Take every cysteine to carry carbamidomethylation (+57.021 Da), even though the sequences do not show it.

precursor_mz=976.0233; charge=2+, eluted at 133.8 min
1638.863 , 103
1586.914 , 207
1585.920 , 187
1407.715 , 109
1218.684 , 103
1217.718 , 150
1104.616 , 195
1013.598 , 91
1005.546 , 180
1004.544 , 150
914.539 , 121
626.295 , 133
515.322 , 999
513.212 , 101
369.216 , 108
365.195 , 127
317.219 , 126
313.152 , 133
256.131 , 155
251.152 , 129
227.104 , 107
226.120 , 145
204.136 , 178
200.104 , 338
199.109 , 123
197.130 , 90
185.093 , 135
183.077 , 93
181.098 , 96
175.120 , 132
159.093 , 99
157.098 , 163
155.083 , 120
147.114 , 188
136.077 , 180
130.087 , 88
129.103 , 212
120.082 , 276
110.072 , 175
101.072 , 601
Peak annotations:
147.11  y1
204.14  y2
317.22  y3
515.32  y5
914.54  y9
1013.60  y10
185.09  b2
313.15  b3
129.10  y1-H2O
130.09  y1-NH3
157.10  a2
369.22  PTLG internal
513.21  PDWN internal
626.30  PDWNI internal
101.07  imm Q
159.09  imm W
First choice: SPQPDWNIVSQAIPTLGK (confidence 90%)
Chemical formula: C88H139N23O27
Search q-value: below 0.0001
Protein: Importin subunit alpha (CAALFM_C500150CA, A0A1D8PMU8)
Position in protein: 245-262
Taxon: Candida albicans
Order not fixed by the main ion series: S1-P2, P4-I8, S10-I13, P14-T15

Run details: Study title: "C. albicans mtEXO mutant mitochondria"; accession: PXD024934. The sample was sourced from Candida albicans. Proteins were cut into peptides with trypsin. MS/MS on LTQ Orbitrap Elite, fragmentation by HCD.